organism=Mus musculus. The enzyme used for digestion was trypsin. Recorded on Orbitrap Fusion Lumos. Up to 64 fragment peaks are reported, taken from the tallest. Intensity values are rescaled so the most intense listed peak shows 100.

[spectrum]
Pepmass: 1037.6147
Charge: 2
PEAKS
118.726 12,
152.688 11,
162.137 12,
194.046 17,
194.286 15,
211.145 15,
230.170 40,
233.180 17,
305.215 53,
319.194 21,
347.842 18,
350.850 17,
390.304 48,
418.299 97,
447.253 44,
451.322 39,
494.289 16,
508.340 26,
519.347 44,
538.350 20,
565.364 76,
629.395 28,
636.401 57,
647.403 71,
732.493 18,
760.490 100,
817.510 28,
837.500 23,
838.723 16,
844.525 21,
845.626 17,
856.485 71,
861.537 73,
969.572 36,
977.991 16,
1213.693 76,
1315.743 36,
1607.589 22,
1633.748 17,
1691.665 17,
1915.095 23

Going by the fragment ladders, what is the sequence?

The precursor sits at m/z 1037.6147 with charge 2+, so the neutral mass is 2073.215 Da.

y ladder as read from the C-terminus, with water plus a proton (19.018) as the base:
y1 451.322: +432.304 = K(+304.21)
y2 508.340: +57.018 = G
y3 565.364: +57.024 = G
y4 636.401: +71.037 = A
y6 856.485: +220.084 = possibly G + Y (order not shown)
y7 969.572: +113.087 = L/I
y9 1213.693: +244.121 = possibly F + P, or L/I + M (order not shown)
Final y -> MH+: 860.53 = a gap, left open

b series | from N-terminus | start H+ (1.007):
b1 418.299: +417.292 = L/I with the terminal +304.21
b2 519.347: +101.048 = T
b3 647.403: +128.056 = Q
b4 760.490: +113.087 = L/I
b5 861.537: +101.047 = T

Result: (tmtpro)-LTQLT{244.121}L{220.084}AGGK(tmtpro), incomplete where a mass is shown. Mass does not tell L from I, so L stands for either.

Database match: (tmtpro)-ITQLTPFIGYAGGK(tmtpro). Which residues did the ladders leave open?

244.121 Da is PF, whose residues add up to 244.121.
220.084 Da is GY, whose residues add up to 220.085.
The peptide's calculated mass is 2073.212 Da.

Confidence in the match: almost certain
Annotation: 305.215 is cleaved tag; 390.304 is a_1+; 418.299 is b_1+; 451.322 is y_1+; 508.340 is y_2+; 519.347 is b_2+; 565.364 is y_3+; 629.395 is b_3-H2O+; 636.401 is y_4+; 647.403 is b_3+; 732.493 is a_4+; 760.490 is b_4+; 856.485 is y_6+; 861.537 is b_5+; 969.572 is y_7+; 1213.693 is y_9+